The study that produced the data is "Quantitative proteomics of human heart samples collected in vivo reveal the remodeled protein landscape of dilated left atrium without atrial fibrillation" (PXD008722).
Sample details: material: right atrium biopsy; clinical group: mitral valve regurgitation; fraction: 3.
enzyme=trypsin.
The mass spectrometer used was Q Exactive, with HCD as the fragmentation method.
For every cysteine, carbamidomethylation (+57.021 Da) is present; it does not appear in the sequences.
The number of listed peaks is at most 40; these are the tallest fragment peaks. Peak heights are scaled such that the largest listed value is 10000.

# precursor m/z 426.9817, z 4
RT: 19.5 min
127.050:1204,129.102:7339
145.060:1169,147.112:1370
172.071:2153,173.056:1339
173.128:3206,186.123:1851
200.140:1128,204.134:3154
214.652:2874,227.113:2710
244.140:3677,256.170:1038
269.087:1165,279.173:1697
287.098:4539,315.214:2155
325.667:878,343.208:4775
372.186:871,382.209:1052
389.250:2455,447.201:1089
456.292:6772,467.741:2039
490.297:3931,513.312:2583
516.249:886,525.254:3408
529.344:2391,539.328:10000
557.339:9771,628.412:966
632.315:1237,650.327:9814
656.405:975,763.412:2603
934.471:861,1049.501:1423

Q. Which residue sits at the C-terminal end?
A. Lysine, symbol K.

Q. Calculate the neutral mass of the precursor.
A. Mass (neutral) 1703.898 Da, computed as (m/z − 1.00728) × 4.

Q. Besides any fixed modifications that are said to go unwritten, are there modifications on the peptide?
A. No, nothing to report.

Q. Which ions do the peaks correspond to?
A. y1 = 147.112; y2 = 204.134; y4 = 389.250; y5 = 490.297; y6 = 650.327; y6 2+ = 325.667; y7 = 763.412; y7 2+ = 382.209; y9 = 934.471; y9 2+ = 467.741; y10 = 1049.501; y10 2+ = 525.254; b2 = 244.140; b3 = 343.208; b4 = 456.292; b5 = 557.339; b5 2+ = 279.173; b6 = 656.405; y1-H2O = 129.102; y2-H2O = 186.123; y6-H2O = 632.315; y10-H2O 2+ = 516.249; b2-NH3 = 227.113; b5-H2O = 539.328; a3 = 315.214; a5 = 529.344; a6 = 628.412; int(DG-CO) = 145.060; int(GN) = 172.071; int(DG) = 173.056; int(DGN) = 287.098; int(CTGK) = 447.201

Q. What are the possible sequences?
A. {"SRVITVDGNICTGKGK": 0.99}

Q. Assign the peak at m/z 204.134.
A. m/z 204.134 is assigned as y2, that is, the last 2 residues (GK), charge 1+.

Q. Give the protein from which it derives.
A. NADH dehydrogenase [ubiquinone] 1 alpha subcomplex subunit 10, mitochondrial (NDUFA10, O95299), residues 57 to 72.

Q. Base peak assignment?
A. The peak at m/z 539.328 comes from b5-H2O, that is, the first 5 residues (SRVIT), charge 1+ after loss of water.

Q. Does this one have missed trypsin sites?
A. Number missed: 2, directly after R2 and K14.